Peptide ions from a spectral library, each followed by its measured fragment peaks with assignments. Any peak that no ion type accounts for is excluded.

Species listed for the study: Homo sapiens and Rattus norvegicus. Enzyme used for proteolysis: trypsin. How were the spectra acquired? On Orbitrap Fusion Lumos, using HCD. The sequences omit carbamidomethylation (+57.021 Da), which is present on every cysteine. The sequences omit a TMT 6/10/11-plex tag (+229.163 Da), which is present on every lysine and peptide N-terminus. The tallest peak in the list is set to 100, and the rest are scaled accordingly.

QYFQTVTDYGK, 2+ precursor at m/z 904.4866
"101.071","3"[immonium Q] "120.081","5"[immonium F] "136.076","5"[immonium Y] "173.130","2"[TV-CO internal] "201.124","3"[TV internal] "230.171","100"[cleaved tag] "276.136","3"[FQ internal] "283.146","3"[YF-CO internal] "311.140","3"[YF internal] "330.235","20"[a1]
"358.231","44"[b1] "376.278","32"[y1] "433.300","62"[y2] "493.300","11"[a2] "521.295","27"[b2] "596.365","29"[y3] "640.373","7"[a3] "668.366","14"[b3] "711.392","7"[y4] "768.428","7"[a4]
"796.424","15"[b4] "812.439","9"[y5] "869.483","3"[a5] "879.463","6"[b5-H2O] "897.474","10"[b5] "911.511","6"[y6] "978.531","2"[b6-H2O] "996.543","3"[b6] "1012.560","5"[y7] "1194.606","2"[b8-H2O]
"1212.620","5"[b8] "1287.685","3"[y9]
Match confidence: very strong